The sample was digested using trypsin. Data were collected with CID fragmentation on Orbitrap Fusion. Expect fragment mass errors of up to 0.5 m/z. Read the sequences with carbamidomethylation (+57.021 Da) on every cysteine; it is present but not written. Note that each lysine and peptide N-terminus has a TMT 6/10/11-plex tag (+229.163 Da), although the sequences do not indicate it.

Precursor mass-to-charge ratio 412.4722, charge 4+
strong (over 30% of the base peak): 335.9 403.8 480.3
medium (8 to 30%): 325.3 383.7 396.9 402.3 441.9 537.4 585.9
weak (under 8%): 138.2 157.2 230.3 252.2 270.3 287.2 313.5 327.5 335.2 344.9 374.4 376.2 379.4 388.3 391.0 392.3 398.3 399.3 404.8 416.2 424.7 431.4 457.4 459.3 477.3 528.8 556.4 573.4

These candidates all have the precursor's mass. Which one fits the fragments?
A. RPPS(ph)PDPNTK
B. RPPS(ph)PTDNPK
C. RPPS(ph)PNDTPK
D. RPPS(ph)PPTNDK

(A)

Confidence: near certain, 98%
Fragment matches:
- b6++, 480.3
- b8++, 585.9
- y5++, 402.3
- b4-H3PO4++, 325.3
- y6-H2O++, 441.9
- y1+, 376.2
- y4++, 344.9
- b6-H3PO4++, 431.4
- b7++, 528.8